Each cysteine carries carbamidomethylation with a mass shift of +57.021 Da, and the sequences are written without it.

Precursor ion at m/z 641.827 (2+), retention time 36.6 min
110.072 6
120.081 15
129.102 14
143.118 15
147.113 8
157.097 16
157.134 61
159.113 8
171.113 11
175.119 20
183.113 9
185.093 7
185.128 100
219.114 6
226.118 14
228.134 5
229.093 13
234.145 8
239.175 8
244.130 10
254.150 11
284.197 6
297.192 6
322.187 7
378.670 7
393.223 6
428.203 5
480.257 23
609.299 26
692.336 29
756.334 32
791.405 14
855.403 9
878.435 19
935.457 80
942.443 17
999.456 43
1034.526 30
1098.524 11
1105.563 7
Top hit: LAVGSVM[Oxidation]ESAFR
Confidence in the match: 0.99
PTMs: oxidation on M7
Elemental formula: C55H91N15O18S
Calculated mass: 1281.6387 Da
Intensity explained: 89%
Bond coverage: 10 of 11
Organism: Canis lupus
Fragment assignments: F immonium (120.081), int(VG-CO) (129.102), int(AV-CO) (143.118), int(VG) (157.097), a2 (157.134), int(AV) (171.113), y1 (175.119), b2 (185.128), int(AF) (219.114), int(VGS-H2O) (226.118), int(AVG) (228.134), int(VGS) (244.130), b3 (284.197), y2 (322.187), y6++ (378.670), y3 (393.223), y7++ (428.203), y4 (480.257), y5 (609.299), y6-CH4SO (692.336), y6 (756.334), y7-CH4SO (791.405), y7 (855.403), y8-CH4SO (878.435), y9-CH4SO (935.457), y8 (942.443), y9 (999.456), y10-CH4SO (1034.526), y10 (1098.524), y11-CH4SO (1105.563)

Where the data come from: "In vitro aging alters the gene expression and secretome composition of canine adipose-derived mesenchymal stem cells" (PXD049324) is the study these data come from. Taxonomy: Canis lupus familiaris. Digestion protease: trypsin. The spectra were recorded on Q Exactive Plus.